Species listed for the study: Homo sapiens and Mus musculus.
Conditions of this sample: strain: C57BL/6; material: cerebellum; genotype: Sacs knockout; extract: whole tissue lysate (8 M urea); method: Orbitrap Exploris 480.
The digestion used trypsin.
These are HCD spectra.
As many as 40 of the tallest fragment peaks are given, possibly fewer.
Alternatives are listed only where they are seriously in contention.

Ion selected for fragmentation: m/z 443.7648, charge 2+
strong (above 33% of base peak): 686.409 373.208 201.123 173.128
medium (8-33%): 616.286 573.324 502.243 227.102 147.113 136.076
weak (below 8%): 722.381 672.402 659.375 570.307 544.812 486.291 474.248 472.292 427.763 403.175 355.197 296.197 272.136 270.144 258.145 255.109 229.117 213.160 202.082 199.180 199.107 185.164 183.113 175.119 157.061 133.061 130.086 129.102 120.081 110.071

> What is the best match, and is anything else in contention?
SLLSLPEK
ID confidence: near certain

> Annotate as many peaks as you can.
y1+ = 147.113 | y3+ = 373.208 | y4+ = 486.291 | y5+ = 573.324 | y6+ = 686.409 | b2+ = 201.123 | y1-H2O+ = 129.102 | y1-NH3+ = 130.086 | y2-H2O+ = 258.145 | y3-H2O+ = 355.197 | b2-H2O+ = 183.113 | b3-H2O+ = 296.197 | a2+ = 173.128 | int. PE-CO = 199.107 | int. PE = 227.102

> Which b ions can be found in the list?
b2.

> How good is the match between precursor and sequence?
Expected m/z 443.7658; deviation -2.4 ppm.

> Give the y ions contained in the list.
y1, y3, y4, y5 and y6.

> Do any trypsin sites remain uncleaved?
Zero.